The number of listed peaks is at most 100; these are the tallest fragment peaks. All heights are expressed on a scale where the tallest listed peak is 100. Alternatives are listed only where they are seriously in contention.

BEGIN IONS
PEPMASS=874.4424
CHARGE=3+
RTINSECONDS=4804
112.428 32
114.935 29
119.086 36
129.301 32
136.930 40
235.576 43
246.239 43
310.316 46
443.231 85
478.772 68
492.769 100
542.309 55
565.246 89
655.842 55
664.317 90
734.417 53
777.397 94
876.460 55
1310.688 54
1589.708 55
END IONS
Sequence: LPSHALHEVVSSANDTSVIVSDDTK, probability 90%
Formula: C111H181N31O42; Cleavages seen: 7 of 24; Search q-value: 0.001; Order not shown by the fragments: L1-E8, S11-S17, S21-K25
Annotation:
m/z 443.231: b(8)(2+)
m/z 492.769: b(9)(2+)
m/z 542.309: b(10)(2+)
m/z 565.246: y(5)
m/z 655.842: b(13)-H2O(2+)
m/z 664.317: y(6)
m/z 777.397: y(7)
m/z 876.460: y(8)
m/z 1310.688: b(13)-H2O

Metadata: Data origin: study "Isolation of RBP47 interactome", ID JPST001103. Sample source (organism): Arabidopsis thaliana. The sample: material: leaf; extract: anti-GFP immunoprecipitate, on-bead tryptic digest. Protease: trypsin. Run on LTQ Orbitrap.